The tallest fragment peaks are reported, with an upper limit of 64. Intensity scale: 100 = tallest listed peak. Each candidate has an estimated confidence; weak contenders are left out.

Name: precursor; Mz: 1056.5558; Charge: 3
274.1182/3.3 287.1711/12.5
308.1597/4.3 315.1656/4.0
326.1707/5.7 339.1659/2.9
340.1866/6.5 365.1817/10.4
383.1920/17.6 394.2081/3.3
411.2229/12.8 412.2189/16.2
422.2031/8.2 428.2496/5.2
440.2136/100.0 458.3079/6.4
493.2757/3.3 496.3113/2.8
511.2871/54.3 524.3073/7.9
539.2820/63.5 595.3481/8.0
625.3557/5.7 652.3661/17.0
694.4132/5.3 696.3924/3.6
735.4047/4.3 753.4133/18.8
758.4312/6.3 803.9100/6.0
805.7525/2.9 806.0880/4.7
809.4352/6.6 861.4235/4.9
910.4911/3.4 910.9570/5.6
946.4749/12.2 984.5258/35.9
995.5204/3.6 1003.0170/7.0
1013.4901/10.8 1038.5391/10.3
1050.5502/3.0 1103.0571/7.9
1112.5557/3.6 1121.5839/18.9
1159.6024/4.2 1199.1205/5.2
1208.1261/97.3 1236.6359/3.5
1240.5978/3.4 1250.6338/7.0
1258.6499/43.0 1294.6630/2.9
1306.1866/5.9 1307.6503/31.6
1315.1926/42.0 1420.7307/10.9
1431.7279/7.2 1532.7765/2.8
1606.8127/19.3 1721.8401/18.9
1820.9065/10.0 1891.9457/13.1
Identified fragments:
440.2136,b5
1208.1261,y21 2+
539.2820,b6
511.2871,a6
1258.6499,y22 2+
1315.1926,y23 2+
984.5258,y8
1307.6503,y11
1606.8127,y13
1121.5839,y9
1721.8401,y14
753.4133,b8
383.1920,b4
652.3661,b7
412.2189,a5
1891.9457,y16
411.2229,PLEA internal
946.4749,y16 2+
1420.7307,y12
365.1817,b4-H2O
1038.5391,y18 2+
1820.9065,y15
422.2031,b5-H2O
595.3481,PLEAIA internal
524.3073,PLEAI internal
1103.0571,y19 2+
1431.7279,b27-H2O 2+
1250.6338,y10
1003.0170,y17 2+
340.1866,PLE internal
458.3079,y4
758.4312,y6
803.9100,y13 2+
1306.1866,y23-H2O 2+
326.1707,b3
910.9570,y15 2+
1199.1205,y21-H2O 2+
861.4235,y14 2+
308.1597,b3-H2O
735.4047,b8-H2O
1159.6024,y20 2+
315.1656,TGGV internal
1050.5502,p-H2O 3+
Best match: (-17.03)-QLTGGVLTPLEAIAVDWIGEHPEYHGLLR 99%
Elemental formula: C146H223N37O42
Monoisotopic mass: 3166.6451 Da
Intensity explained: 89%
Bond coverage: 21 of 28
Protein match: DUF1841 family protein (H16_A1140, Q0KCJ0)
Residues: 20-48
Neutral mass: 3166.646 Da

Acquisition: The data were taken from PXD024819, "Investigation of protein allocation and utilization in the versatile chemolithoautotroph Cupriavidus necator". Organism of origin: Cupriavidus necator H16. Sample conditions: strain: H16 (DSM 428); genome: GCA_000009285.2; material: whole cells; setting: chemostat steady state; medium: minimal medium, ammonium limitation (fructose carbon source); dilution rate: 0.25 per hour. Proteolysis: trypsin. Spectra from Q Exactive HF, fragmentation method HCD.